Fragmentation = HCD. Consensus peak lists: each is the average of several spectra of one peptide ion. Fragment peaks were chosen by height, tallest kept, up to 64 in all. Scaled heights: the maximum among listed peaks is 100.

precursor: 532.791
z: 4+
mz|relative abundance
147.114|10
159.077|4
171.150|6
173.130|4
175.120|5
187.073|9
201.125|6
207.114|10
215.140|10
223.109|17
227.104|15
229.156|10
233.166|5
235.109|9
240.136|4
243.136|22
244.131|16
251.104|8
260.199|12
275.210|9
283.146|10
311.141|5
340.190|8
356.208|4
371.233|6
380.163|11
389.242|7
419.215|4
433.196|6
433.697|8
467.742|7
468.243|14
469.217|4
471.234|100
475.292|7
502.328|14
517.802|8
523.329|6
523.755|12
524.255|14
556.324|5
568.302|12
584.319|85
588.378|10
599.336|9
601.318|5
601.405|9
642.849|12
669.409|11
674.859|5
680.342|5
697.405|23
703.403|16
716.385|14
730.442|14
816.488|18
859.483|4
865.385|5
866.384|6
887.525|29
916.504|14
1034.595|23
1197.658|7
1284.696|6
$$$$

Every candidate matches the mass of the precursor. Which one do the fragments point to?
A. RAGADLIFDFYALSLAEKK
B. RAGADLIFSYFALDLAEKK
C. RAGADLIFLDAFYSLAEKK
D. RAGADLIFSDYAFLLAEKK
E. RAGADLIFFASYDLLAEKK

Candidate B. Match counts for b and y ions: 11 for A, 18 for B, 11 for C, 14 for D and 12 for E.

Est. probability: 99%
Peaks accounted for:
- y1, 147.11
- int(AD-CO), 159.08
- int(AD), 187.07
- int(FS-CO), 207.11
- int(SY-CO), 223.11
- int(FS), 235.11
- int(SY), 251.10
- y2, 275.21
- int(YF-CO), 283.15
- int(YF), 311.14
- b4, 356.21
- int(SYFA), 469.22
- b5, 471.23
- y4, 475.29
- y9 2+, 517.80
- a6, 556.32
- b6, 584.32
- y5, 588.38
- y10 2+, 599.34
- y11 2+, 642.85
- a7, 669.41
- b7, 697.41
- y6, 703.40
- y12 2+, 716.39
- y7, 816.49
- y8, 887.53
- y9, 1034.60
- y10, 1197.66
- y11, 1284.70